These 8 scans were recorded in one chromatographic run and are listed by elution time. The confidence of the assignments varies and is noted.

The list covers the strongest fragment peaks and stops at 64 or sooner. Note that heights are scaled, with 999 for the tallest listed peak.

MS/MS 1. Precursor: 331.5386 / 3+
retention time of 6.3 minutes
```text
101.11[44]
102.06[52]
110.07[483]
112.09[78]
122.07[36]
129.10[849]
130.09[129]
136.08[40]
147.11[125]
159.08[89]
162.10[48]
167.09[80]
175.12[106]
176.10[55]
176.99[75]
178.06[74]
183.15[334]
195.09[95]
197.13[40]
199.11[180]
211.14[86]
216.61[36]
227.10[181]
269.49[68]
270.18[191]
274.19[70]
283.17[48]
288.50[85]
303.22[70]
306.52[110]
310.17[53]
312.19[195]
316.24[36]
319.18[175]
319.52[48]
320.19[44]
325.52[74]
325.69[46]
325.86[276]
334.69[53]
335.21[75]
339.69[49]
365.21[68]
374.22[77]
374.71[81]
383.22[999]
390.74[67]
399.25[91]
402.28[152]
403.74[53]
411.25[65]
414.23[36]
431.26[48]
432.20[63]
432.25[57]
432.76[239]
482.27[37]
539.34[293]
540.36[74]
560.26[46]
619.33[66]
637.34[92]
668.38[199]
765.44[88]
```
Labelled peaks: 147.11 [y1], 303.22 [y2], 402.28 [y3], 539.34 [y4], 270.18 [y4^2+], 668.38 [y5], 334.69 [y5^2+], 765.44 [y6], 383.22 [y6^2+], 432.76 [y7^2+], 129.10 [y1-18], 130.09 [y1-17], 325.69 [y5-18^2+], 374.22 [y6-18^2+], 374.71 [y6-17^2+], 211.14 [b2-17], 101.11 [a1], 325.86 [parent-17^3+], 197.13 [VP internal], 199.11 [PE-28 internal], 227.10 [PE internal], 619.33 [PEHVR internal], 102.06 [Imm-E], 110.07 [Imm-H], 112.09 [Imm-R-17]
Candidate peptides:
1. KVPEHVRK 99%

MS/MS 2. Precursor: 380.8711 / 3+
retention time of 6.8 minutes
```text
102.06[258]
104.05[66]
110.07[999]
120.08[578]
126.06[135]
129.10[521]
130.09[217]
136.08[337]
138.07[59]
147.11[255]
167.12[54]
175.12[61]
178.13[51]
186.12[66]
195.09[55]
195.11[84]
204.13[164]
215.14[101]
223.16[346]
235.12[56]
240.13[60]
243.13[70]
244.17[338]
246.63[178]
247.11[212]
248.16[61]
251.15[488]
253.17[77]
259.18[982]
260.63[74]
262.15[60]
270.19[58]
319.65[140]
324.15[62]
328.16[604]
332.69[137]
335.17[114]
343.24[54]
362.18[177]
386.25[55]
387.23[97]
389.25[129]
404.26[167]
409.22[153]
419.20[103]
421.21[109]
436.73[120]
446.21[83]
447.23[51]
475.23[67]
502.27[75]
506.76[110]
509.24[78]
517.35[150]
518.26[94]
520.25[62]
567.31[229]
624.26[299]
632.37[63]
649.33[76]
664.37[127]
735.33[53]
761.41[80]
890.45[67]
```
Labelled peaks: 147.11 [y1], 248.16 [y2], 404.26 [y3], 517.35 [y4], 259.18 [y4^2+], 632.37 [y5], 761.41 [y6], 890.45 [y7], 502.27 [y8^2+], 251.15 [b2], 509.24 [b4], 624.26 [b5], 447.23 [b7^2+], 129.10 [y1-18], 130.09 [y1-17], 386.25 [y3-18], 387.23 [y3-17], 436.73 [y7-18^2+], 362.18 [b3-18], 223.16 [a2], 215.14 [LE-28 internal], 243.13 [LE internal], 270.19 [LR internal], 102.06 [Imm-E], 110.07 [Imm-H]
Candidate peptides:
1. HLEEDLRTK 99%

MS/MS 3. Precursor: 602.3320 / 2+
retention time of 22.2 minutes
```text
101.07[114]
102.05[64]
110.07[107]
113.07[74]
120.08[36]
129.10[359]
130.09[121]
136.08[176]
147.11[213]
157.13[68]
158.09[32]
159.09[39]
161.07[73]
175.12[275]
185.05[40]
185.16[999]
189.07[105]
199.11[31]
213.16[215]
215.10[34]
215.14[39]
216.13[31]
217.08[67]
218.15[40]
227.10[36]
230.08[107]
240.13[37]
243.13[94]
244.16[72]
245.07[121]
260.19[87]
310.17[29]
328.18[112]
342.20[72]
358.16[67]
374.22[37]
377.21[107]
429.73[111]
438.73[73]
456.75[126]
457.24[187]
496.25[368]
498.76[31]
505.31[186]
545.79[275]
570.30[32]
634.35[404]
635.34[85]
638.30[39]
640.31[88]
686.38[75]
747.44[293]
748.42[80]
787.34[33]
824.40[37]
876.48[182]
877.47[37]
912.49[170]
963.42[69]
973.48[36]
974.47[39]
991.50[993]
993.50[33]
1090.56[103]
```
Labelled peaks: 175.12 [y1], 377.21 [y3], 505.31 [y4], 634.35 [y5], 747.44 [y6], 374.22 [y6^2+], 876.48 [y7], 438.73 [y7^2+], 991.50 [y8], 496.25 [y8^2+], 1090.56 [y9], 545.79 [y9^2+], 213.16 [b2], 328.18 [b3], 158.09 [y1-17], 429.73 [y7-18^2+], 973.48 [y8-18], 974.47 [y8-17], 310.17 [b3-18], 185.16 [a2], 215.10 [VD internal], 215.14 [EI-28 internal], 217.08 [DE-28 internal], 243.13 [EI internal], 245.07 [DE internal], 358.16 [DEI internal], 102.05 [Imm-E]
Candidate peptides:
1. LVDEIEKTTR 99%

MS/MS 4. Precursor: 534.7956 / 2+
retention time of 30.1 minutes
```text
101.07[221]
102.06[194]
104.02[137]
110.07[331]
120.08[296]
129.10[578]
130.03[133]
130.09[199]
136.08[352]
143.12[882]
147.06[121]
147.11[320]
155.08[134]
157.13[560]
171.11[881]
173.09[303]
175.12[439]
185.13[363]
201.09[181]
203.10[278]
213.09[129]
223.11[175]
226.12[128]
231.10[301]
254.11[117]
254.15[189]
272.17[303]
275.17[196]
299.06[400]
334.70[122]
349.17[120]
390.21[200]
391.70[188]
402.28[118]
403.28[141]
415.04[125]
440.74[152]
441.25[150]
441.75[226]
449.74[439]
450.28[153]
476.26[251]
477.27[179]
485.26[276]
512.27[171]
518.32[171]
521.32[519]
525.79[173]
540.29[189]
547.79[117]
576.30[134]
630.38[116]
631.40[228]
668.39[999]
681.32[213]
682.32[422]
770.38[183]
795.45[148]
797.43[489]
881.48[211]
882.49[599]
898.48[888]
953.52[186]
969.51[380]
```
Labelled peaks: 147.11 [y1], 450.28 [y3], 521.32 [y4], 668.39 [y5], 334.70 [y5^2+], 797.43 [y6], 898.48 [y7], 449.74 [y7^2+], 969.51 [y8], 485.26 [y8^2+], 171.11 [b2], 129.10 [y1-18], 130.09 [y1-17], 390.21 [y6-18^2+], 440.74 [y7-18^2+], 476.26 [y8-18^2+], 254.15 [b3-18], 143.12 [a2], 525.79 [parent-18^2+], 155.08 [AT-18 internal], 173.09 [AT internal], 203.10 [TE-28 internal], 213.09 [TE-18 internal], 231.10 [TE internal], 102.06 [Imm-E], 120.08 [Imm-F]
Candidate peptides:
1. VATEFAFRK 99%

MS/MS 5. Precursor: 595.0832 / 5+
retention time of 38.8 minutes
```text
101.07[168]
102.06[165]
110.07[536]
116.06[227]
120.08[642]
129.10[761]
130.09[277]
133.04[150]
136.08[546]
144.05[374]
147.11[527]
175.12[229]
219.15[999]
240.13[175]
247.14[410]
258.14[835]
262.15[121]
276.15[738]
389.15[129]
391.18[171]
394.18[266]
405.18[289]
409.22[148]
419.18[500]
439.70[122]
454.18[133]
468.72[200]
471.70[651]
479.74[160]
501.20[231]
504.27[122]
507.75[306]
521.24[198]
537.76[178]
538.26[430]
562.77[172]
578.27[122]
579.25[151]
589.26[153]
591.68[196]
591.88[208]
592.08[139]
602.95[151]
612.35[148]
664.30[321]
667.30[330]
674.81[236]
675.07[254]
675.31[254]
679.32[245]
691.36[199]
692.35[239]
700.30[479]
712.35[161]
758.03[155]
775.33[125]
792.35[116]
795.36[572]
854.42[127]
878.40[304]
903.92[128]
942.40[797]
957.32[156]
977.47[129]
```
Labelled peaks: 147.11 [y1], 276.15 [y2], 391.18 [y3], 504.27 [y4], 664.30 [y5], 792.35 [y6], 679.32 [y17^3+], 712.35 [y18^3+], 758.03 [y19^3+], 501.20 [b4], 700.30 [b6], 419.18 [b7^2+], 468.72 [b8^2+], 903.92 [b15^2+], 602.95 [b15^3+], 129.10 [y1-18], 130.09 [y1-17], 258.14 [y2-18], 775.33 [y6-17], 591.68 [parent-17^5+], 389.15 [C(+57.02)ID internal], 101.07 [Imm-Q], 102.06 [Imm-E], 110.07 [Imm-H], 133.04 [Imm-C(cam)], 591.88 [parent-17^5+ iso1], 592.08 [parent-17^5+ iso2]
Candidate peptides:
1. DNRDAQHVLERDLEDKSSAQC(+57.02)IDEK 90%

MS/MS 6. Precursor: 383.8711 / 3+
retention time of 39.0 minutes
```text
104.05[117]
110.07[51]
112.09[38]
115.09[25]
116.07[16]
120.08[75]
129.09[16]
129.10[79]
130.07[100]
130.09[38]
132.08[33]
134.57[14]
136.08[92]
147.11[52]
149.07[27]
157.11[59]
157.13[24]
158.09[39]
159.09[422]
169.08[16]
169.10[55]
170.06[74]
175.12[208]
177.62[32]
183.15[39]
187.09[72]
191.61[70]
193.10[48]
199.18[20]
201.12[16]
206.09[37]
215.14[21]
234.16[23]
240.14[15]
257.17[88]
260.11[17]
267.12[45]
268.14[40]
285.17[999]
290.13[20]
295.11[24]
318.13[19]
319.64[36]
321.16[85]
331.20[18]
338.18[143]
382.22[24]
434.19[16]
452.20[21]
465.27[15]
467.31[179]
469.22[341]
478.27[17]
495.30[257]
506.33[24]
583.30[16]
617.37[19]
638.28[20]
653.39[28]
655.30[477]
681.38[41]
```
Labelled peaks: 175.12 [y1], 338.18 [y2], 469.22 [y3], 655.30 [y4], 285.17 [b2], 382.22 [b3], 191.61 [b3^2+], 495.30 [b4], 681.38 [b5], 157.11 [y1-18], 158.09 [y1-17], 321.16 [y2-17], 452.20 [y3-17], 638.28 [y4-17], 319.64 [y4-17^2+], 268.14 [b2-17], 134.57 [b2-17^2+], 478.27 [b4-17], 257.17 [a2], 467.31 [a4], 653.39 [a5], 267.12 [MY-28 internal], 290.13 [WM-28 internal], 295.11 [MY internal], 318.13 [WM internal], 104.05 [Imm-M], 112.09 [Imm-R-17], 136.08 [Imm-Y], 159.09 [Imm-W]
Candidate peptides:
1. RQPLWMYR 99%

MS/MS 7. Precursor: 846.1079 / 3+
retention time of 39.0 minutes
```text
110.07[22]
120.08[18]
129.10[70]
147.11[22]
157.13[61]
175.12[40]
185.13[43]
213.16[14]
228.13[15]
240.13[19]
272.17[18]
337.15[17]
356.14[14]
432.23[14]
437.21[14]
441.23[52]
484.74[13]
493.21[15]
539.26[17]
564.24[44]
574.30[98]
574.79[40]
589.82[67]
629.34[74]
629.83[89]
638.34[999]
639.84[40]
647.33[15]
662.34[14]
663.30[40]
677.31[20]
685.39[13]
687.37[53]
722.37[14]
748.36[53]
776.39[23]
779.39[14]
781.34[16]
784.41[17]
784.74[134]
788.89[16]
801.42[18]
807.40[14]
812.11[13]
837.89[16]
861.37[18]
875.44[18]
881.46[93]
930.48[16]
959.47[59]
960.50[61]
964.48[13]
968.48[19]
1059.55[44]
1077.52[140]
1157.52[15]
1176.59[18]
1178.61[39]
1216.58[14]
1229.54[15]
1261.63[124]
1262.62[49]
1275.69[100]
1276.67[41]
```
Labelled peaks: 147.11 [y1], 647.33 [y5], 784.41 [y6], 881.46 [y7], 441.23 [y7^2+], 968.48 [y8], 484.74 [y8^2+], 1178.61 [y10], 589.82 [y10^2+], 1275.69 [y11], 638.34 [y11^2+], 930.48 [y17^2+], 1176.59 [y21^2+], 185.13 [b2], 677.31 [b6], 748.36 [b7], 960.50 [b9], 1261.63 [b12], 129.10 [y1-18], 629.34 [y5-18], 432.23 [y7-18^2+], 629.83 [y11-17^2+], 157.13 [a2], 213.16 [VL internal], 356.14 [PEE internal], 437.21 [EHAV internal], 564.24 [PEEHA internal], 663.30 [PEEHAV internal], 110.07 [Imm-H]
Candidate peptides:
1. IAPEEHAVLVSDPPLSPHTNREK 90%

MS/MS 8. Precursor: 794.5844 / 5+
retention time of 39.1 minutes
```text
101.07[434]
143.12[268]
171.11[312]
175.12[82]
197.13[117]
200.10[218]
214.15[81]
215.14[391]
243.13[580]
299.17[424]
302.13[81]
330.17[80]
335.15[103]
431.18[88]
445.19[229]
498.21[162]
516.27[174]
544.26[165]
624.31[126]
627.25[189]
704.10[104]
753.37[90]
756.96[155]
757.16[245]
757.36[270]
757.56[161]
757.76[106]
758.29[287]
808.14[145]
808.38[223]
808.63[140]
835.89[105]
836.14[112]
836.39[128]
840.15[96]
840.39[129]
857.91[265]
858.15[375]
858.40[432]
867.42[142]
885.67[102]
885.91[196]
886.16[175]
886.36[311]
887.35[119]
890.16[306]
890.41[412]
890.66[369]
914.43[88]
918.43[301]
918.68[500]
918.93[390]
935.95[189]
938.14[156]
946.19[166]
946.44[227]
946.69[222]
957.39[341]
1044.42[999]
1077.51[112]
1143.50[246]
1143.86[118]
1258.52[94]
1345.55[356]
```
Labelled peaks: 753.37 [y14^2+], 867.42 [y16^2+], 935.95 [y17^2+], 624.31 [y17^3+], 938.14 [y25^3+], 171.11 [b2], 299.17 [b3], 544.26 [y10-17^2+], 143.12 [a2], 101.07 [Imm-Q]
Candidate peptides:
1. VAQLEAQC(+57.02)QEPC(+57.02)KDTVQIHDITGKDC(+57.02)QDIANKGAK 60%

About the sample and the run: Biological source: Homo sapiens. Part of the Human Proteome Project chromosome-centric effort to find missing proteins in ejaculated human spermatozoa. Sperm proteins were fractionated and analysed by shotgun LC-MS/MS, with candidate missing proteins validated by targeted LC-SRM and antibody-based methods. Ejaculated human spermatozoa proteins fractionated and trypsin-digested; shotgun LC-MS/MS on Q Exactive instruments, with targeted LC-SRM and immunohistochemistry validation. Sample details: material: ejaculated spermatozoa. The digestion used trypsin. The fragmentation method was HCD.